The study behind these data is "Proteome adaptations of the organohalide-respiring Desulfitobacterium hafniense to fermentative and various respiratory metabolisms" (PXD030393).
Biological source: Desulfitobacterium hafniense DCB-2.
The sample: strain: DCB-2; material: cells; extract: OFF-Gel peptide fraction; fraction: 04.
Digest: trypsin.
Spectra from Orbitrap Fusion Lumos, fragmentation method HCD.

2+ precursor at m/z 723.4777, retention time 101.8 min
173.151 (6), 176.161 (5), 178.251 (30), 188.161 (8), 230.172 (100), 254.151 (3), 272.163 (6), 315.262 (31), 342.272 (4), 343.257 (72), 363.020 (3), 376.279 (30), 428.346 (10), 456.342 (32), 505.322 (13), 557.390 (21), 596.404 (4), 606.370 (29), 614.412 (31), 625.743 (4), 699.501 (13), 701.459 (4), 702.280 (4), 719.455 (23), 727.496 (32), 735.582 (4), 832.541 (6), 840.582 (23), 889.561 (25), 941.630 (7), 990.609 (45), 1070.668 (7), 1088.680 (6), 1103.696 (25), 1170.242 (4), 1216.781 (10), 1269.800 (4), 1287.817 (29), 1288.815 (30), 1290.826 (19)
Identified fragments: y1 +K[+229.1629] (376.279) | y2 +E (505.322) | y3 +T (606.370) | y4 +I (719.455) | y5 +I (832.541) | y6 +G (889.561) | y7 +T (990.609) | y8 +I (1103.696) | b1 +[+229.1629]-L (343.257) | b2 +I (456.342) | b3 +T (557.390) | b4 +G (614.412) | b5 +I (727.496) | b6 +I (840.582) | b7 +T (941.630) | b8 +E (1070.668) | b4-H2O (596.404) | a1 (315.262) | a2 (428.346) | a5 (699.501) | internal ITG-H2O (254.151) | internal ITG (272.163) | whole tag (230.172)
Proposed sequence: [+229.1629]-LITGIITEK[+229.1629], 99%
Mods: a TMT 6/10/11-plex tag on the N-terminus and a TMT 6/10/11-plex tag on K9 | Theoretical neutral mass: 1444.9271 Da | Protein match: Methylthioribose-1-phosphate isomerase (mtnA, B8FRM1) | Position in protein: 319-327 | Taxon: Desulfitobacterium hafniense | Neutral mass: 1444.941 Da | Order taken from the database: none